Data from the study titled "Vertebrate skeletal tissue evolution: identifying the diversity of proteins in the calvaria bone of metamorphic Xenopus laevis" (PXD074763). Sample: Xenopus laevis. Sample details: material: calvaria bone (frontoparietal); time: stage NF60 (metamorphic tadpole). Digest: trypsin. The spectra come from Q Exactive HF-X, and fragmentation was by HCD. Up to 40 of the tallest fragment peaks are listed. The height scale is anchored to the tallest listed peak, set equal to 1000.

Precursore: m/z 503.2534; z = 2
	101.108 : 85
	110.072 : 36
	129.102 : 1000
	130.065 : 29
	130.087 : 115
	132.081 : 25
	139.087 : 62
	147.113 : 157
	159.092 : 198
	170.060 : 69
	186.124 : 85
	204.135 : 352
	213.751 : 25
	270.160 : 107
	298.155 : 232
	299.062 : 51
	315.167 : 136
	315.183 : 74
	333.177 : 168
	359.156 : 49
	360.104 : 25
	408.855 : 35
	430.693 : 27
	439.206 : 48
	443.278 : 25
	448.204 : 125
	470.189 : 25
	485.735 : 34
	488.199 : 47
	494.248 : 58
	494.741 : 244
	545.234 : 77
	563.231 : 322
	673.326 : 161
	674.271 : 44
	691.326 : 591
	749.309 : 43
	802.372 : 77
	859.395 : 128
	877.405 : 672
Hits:
- KWKDDEGK	0.99
PTMs: none | Elemental formula: C44H68N12O15 | Calculated mass: 1004.4927 Da | Share of listed intensity explained: 90% | Precursor neutral mass: 1004.492 Da | Order not shown by the fragments: none
Labelled peaks:
	101.108 : 85 a(1)
	110.072 : 36 none
	129.102 : 1000 y(1)-H2O
	130.065 : 29 none
	130.087 : 115 y(1)-NH3
	132.081 : 25 none
	139.087 : 62 none
	147.113 : 157 y(1)
	159.092 : 198 imm(W)
	170.060 : 69 none
	186.124 : 85 y(2)-H2O
	204.135 : 352 y(2)
	213.751 : 25 none
	270.160 : 107 none
	298.155 : 232 b(2)-NH3
	299.062 : 51 none
	315.167 : 136 y(3)-H2O
	315.183 : 74 b(2)
	333.177 : 168 y(3)
	359.156 : 49 internal KDD
	360.104 : 25 internal DDE
	408.855 : 35 none
	430.693 : 27 y(7)-NH3²⁺
	439.206 : 48 y(7)²⁺
	443.278 : 25 b(3)
	448.204 : 125 y(4)
	470.189 : 25 none
	485.735 : 34 none
	488.199 : 47 internal KDDE
	494.248 : 58 precursor-H2O²⁺
	494.741 : 244 precursor-NH3²⁺
	545.234 : 77 internal WKDD
	563.231 : 322 y(5)
	673.326 : 161 b(5)
	674.271 : 44 none
	691.326 : 591 y(6)
	749.309 : 43 none
	802.372 : 77 b(6)
	859.395 : 128 b(7)
	877.405 : 672 y(7)